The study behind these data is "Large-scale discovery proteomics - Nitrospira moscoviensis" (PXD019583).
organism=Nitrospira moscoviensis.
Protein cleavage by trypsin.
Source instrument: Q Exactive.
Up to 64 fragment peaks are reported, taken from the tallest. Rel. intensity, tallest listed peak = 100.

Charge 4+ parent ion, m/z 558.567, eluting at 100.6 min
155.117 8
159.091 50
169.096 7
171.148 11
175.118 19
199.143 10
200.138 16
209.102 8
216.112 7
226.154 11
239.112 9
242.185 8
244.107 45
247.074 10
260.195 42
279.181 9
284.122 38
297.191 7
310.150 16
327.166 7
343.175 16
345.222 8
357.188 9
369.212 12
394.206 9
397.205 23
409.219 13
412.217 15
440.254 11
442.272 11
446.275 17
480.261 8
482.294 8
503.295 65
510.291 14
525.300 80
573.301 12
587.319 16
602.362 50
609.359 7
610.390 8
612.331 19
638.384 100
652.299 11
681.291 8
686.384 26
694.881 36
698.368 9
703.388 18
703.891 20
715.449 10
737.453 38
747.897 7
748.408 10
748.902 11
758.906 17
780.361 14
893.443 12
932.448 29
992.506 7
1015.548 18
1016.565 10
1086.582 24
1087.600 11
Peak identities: {"159.091": "immonium W", "169.096": "PA internal", "171.148": "VV-CO internal", "199.143": "VV internal", "209.102": "HA internal", "216.112": "GW-CO internal", "226.154": "b2", "239.112": "TH internal", "242.185": "y2-H2O", "244.107": "GW internal", "260.195": "y2", "279.181": "b3-H2O", "284.122": "PAD internal", "297.191": "b3", "310.150": "ATH internal", "343.175": "VGW internal", "357.188": "GWL internal", "394.206": "b4-H2O", "397.205": "PADL internal", "409.219": "VATH internal", "412.217": "b4", "446.275": "y3", "503.295": "y4", "510.291": "PADLL internal", "525.300": "b5", "602.362": "y5", "609.359": "PADLLV internal", "610.390": "a6", "612.331": "y11^2", "638.384": "b6", "694.881": "b14^2", "698.368": "y13^2", "715.449": "y6", "737.453": "b7", "747.897": "y14^2", "758.906": "b15^2", "1015.548": "y9", "1086.582": "y10"}
Match: KPADLLVVATHAGDQLVGWLK
ID confidence: high
Mods: none
Monoisotopic mass: 2230.2474 Da
Intensity explained: 73%
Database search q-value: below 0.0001
Protein match: Putative Universal stress protein (NITMOv2_2991, A0A0K2GEL7)
Neutral mass: 2230.239 Da